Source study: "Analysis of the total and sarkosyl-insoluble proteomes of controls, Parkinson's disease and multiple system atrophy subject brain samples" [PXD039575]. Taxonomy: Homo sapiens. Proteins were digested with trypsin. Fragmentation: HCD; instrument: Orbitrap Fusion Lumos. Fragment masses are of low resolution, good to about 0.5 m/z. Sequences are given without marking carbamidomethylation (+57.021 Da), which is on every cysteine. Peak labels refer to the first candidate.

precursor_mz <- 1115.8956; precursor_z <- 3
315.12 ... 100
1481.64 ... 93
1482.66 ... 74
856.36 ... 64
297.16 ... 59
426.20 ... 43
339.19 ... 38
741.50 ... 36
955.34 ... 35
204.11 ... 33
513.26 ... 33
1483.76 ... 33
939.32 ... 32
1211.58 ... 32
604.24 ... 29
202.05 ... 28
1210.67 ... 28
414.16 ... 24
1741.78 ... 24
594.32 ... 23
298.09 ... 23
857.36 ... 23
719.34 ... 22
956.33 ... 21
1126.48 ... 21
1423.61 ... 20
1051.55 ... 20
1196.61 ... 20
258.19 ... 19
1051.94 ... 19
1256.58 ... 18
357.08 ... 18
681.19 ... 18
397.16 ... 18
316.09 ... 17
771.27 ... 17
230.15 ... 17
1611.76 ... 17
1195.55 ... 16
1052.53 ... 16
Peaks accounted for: {"604.24": "y6", "719.34": "y7 +N(deam)", "856.36": "y8 +H", "955.34": "y9 +V", "1256.58": "y12 +TTV", "1481.64": "y14 +PQ", "741.50": "y14++", "1741.78": "y16 +ME", "1126.48": "y21++", "1210.67": "y23++ +PA", "1423.61": "y27++", "202.05": "b2 +NS", "315.12": "b3 +L", "414.16": "b4 +V", "297.16": "b3-H2O", "397.16": "b4-NH3", "857.36": "y8 13C", "956.33": "y9 13C", "1482.66": "y14 13C"}
Call: NSLVSPAQEPAPLQTAMEPQTTVVHN(deam)ATDGIK
Match confidence: 0.90
PTMs: deamidation on N26
Elemental formula: C143H233N39O51S
Calculated monoisotopic mass: 3344.6558 Da
Mass error: +2.7 ppm
Protein match: Calcium/calmodulin-dependent protein kinase type II subunit gamma (CAMK2G, Q13555)
Location: 348-379
Residues whose order the peaks leave open: N1-S2, P6-E9, P10-A11, P12-A16, M17-E18, P19-Q20, T21-V23, A27-K32